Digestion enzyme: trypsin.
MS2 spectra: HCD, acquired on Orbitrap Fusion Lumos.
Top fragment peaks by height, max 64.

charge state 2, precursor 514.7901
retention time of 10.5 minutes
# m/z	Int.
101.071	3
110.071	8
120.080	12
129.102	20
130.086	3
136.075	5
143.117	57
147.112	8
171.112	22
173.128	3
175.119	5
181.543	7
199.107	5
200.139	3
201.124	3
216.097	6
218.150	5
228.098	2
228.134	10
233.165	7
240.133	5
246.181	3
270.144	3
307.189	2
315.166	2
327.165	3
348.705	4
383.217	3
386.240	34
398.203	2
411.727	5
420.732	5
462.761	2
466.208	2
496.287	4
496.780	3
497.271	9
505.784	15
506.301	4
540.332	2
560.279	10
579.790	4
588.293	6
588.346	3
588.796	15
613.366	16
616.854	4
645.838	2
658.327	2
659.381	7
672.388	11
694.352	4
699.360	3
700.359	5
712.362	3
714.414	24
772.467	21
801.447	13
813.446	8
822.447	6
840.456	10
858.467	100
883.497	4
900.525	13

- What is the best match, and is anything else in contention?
  GIGSTVQPAAK
Confidence: 0.99

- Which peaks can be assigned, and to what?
  147.112 (y1); 218.150 (y2); 386.240 (y4); 613.366 (y6); 307.189 (y6++); 714.414 (y7); 801.447 (y8); 858.467 (y9); 171.112 (b2); 228.134 (b3); 315.166 (b4); 129.102 (y1-H2O); 130.086 (y1-NH3); 201.124 (y2-NH3); 348.705 (y7-H2O++); 840.456 (y9-H2O); 420.732 (y9-H2O++); 398.203 (b5-H2O); 497.271 (b6-H2O); 143.117 (a2); 200.139 (a3); 505.784 (prec-H2O++); 240.133 (internal PAA); 101.071 (Q immonium)

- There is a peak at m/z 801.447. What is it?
  That's y8 at m/z 801.447, in other words the last 8 residues (STVQPAAK), charge 1+.

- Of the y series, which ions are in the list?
  y1, y2, y4, y6, y7, y8 and y9.